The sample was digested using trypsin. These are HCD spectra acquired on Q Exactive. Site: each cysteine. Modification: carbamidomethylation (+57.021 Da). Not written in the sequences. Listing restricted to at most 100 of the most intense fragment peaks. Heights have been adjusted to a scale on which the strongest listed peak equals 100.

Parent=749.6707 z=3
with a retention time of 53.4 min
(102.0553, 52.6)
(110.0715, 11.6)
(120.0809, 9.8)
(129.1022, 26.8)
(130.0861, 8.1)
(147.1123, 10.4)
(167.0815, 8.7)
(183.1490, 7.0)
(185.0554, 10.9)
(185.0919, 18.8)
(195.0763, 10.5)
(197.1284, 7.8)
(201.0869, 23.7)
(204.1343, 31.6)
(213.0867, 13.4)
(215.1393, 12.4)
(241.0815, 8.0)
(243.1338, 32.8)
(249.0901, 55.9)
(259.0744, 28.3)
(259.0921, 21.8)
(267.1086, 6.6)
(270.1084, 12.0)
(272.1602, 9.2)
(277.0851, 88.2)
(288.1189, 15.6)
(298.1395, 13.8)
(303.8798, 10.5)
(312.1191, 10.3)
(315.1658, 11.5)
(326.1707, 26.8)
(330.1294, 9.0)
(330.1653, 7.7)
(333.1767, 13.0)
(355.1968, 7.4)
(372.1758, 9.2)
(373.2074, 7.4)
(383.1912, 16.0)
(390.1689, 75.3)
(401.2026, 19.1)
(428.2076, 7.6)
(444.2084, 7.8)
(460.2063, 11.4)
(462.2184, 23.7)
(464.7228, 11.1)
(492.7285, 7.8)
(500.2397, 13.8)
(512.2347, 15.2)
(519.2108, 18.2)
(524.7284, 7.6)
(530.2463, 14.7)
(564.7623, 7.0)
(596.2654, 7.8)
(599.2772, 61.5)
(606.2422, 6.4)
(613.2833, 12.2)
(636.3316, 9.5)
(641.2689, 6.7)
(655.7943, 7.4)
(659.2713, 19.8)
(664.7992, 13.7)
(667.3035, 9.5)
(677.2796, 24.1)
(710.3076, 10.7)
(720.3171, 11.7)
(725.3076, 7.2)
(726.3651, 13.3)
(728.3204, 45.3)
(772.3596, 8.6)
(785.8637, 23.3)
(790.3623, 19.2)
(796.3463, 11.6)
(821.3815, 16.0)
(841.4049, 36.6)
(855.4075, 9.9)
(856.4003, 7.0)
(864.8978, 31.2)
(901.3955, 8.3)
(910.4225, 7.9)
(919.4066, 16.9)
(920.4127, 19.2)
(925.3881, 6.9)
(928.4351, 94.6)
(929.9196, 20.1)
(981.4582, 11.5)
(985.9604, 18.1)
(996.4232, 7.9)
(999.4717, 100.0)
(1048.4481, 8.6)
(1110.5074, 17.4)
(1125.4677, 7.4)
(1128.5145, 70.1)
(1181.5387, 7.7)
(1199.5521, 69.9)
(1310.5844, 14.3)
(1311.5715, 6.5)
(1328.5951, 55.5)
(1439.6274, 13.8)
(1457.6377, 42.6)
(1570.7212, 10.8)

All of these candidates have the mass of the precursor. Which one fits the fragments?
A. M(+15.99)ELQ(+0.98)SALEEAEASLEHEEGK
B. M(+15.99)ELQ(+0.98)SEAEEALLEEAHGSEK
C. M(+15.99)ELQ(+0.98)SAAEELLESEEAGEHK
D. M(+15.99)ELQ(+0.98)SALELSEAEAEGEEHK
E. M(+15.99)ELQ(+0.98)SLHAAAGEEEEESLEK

M(+15.99)ELQ(+0.98)SALEEAEASLEHEEGK (A).

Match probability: 0.99
Assignments:
mz,ion
147.1123,y1+
204.1343,y2+
333.1767,y3+
462.2184,y4+
599.2772,y5+
728.3204,y6+
841.4049,y7+
928.4351,y8+
464.7228,y8++
999.4717,y9+
500.2397,y9++
1128.5145,y10+
564.7623,y10++
1199.5521,y11+
1328.5951,y12+
664.7992,y12++
1457.6377,y13+
1570.7212,y14+
785.8637,y14++
821.3815,y15++
864.8978,y16++
985.9604,y18++
277.0851,b2+
390.1689,b3+
519.2108,b4+
606.2422,b5+
677.2796,b6+
790.3623,b7+
919.4066,b8+
1048.4481,b9+
129.1022,y1-H2O+
130.0861,y1-NH3+
315.1658,y3-H2O+
444.2084,y4-H2O+
710.3076,y6-H2O+
910.4225,y8-H2O+
981.4582,y9-H2O+
1110.5074,y10-H2O+
1181.5387,y11-H2O+
1310.5844,y12-H2O+
1311.5715,y12-NH3+
655.7943,y12-H2O++
1439.6274,y13-H2O+
720.3171,y13-H2O++
920.4127,y17-H2O++
213.0867,b2-CH4SO+
259.0744,b2-H2O+
326.1707,b3-CH4SO+
613.2833,b6-CH4SO+
659.2713,b6-H2O+
726.3651,b7-CH4SO+
772.3596,b7-H2O+
855.4075,b8-CH4SO+
901.3955,b8-H2O+
249.0901,a2+
201.0869,EA internal
215.1393,EL-CO internal
241.0815,EE-H2O internal
243.1338,EL internal
259.0921,EE internal
267.1086,EH internal
270.1084,Q(+0.98)SA-H2O internal
272.1602,SAL internal
288.1189,Q(+0.98)SA internal
312.1191,EEA-H2O internal
330.1294,EEA internal
330.1653,LQ(+0.98)S internal
372.1758,ELQ(+0.98) internal
401.2026,LQ(+0.98)SA internal
102.0553,immonium E
110.0715,immonium H